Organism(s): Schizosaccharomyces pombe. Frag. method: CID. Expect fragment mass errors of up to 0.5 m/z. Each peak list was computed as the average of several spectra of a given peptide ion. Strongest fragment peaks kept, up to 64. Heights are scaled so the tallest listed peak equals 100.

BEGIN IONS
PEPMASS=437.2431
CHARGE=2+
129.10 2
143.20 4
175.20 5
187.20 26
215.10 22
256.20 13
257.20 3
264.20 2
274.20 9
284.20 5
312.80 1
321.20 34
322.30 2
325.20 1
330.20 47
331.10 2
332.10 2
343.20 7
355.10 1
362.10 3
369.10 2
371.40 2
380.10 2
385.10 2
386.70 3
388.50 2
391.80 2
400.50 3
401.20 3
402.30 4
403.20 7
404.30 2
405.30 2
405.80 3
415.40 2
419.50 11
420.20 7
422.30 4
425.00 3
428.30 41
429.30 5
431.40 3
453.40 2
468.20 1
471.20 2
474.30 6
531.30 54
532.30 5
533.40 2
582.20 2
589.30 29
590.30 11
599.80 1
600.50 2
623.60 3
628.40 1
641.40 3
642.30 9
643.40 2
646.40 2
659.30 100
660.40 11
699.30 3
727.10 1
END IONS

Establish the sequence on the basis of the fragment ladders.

In neutral form, the 2+ precursor at m/z 437.2431 has a mass of 872.472 Da.

Beginning at water plus a proton (19.018), read the y ions from the C-terminus:
y1 175.20: +156.18 = R
y2 274.20: +99.00 = V
y3 403.20: +129.00 = E
y4 474.30: +71.10 = A
y5 531.30: +57.00 = G
y6 659.30: +128.00 = K/Q
Delta mass, final y ion to intact peptide (MH+): 214.18 = perhaps D + V, or L/I + T (order unknown)

We read the b series from the N-terminus, starting from a proton (1.007):
b2 215.10: +214.09 = perhaps D + V, or L/I + T (order unknown)
b3 343.20: +128.10 = K/Q
b? 471.20: +128.00 = perhaps K/Q, or A + G (order unknown)
b? 699.30: +228.10 = perhaps D + L/I, or E + V, or M + P, or N + N (order unknown)
Interval from the last b ion to the full peptide (MH+ less H2O): 156.17 = R

Reading, N- to C-terminus: [214.09](K/Q)GAEVR (unresolved stretches are given as masses).

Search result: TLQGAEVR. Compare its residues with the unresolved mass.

- TL: calculated 214.132, observed 214.09
Peptide mass: 872.472 Da (calculated).

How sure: 99%
Peaks accounted for: 175.20 is y1, 187.20 is a2, 215.10 is b2, 256.20 is y2-H2O, 274.20 is y2, 321.20 is y6-H2O(2+), 330.20 is y6(2+), 343.20 is b3, 386.70 is y7(2+), 403.20 is y3, 404.30 is y3 isotope, 428.30 is precursor-H2O(2+), 471.20 is b5, 474.30 is y4, 531.30 is y5, 532.30 is y5 isotope, 641.40 is y6-H2O, 642.30 is y6-NH3, 643.40 is y6-NH3 isotope, 659.30 is y6, 660.40 is y6 isotope, 699.30 is b7